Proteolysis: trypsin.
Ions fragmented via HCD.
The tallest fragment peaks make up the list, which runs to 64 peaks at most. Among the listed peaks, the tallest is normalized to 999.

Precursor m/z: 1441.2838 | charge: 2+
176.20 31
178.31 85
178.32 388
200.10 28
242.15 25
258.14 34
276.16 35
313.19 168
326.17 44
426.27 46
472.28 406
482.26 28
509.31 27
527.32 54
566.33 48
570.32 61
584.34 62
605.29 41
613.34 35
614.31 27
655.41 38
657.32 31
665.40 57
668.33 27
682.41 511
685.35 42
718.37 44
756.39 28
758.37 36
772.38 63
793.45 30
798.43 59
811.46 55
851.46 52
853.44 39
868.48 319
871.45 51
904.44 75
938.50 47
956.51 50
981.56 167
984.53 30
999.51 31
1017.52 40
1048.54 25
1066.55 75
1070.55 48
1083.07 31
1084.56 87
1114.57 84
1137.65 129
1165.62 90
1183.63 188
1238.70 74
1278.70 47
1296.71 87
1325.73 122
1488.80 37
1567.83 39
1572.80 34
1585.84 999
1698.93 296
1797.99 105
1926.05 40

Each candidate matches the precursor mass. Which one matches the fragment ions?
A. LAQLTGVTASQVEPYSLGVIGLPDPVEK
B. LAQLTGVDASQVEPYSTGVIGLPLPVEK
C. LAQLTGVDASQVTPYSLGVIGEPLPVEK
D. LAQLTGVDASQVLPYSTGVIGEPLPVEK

D
Compare the matched b and y ions: 6 for A, 15 for B, 18 for C and 23 for D.

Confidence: near certain, 99%
Ions assigned: 200.10: internal-AQ, 242.15: internal-QL, 258.14: y2-H2O, 276.16: y2, 313.19: b3, 326.17: internal-PVE, 426.27: b4, 472.28: y4, 509.31: b5-H2O, 527.32: b5, 566.33: b6-H2O, 584.34: b6, 605.29: internal-PYSTGV, 665.40: b7-H2O, 682.41: y6, 793.45: y7-H2O, 798.43: b8, 811.46: y7, 851.46: b9-H2O, 868.48: y8, 938.50: b10-H2O, 956.51: b10, 981.56: y9, 1066.55: b11-H2O, 1084.56: b11, 1137.65: y11, 1165.62: b12-H2O, 1183.63: b12, 1238.70: y12, 1278.70: b13-H2O, 1296.71: b13, 1325.73: y13, 1488.80: y14, 1567.83: y15-H2O, 1585.84: y15, 1698.93: y16, 1797.99: y17, 1926.05: y18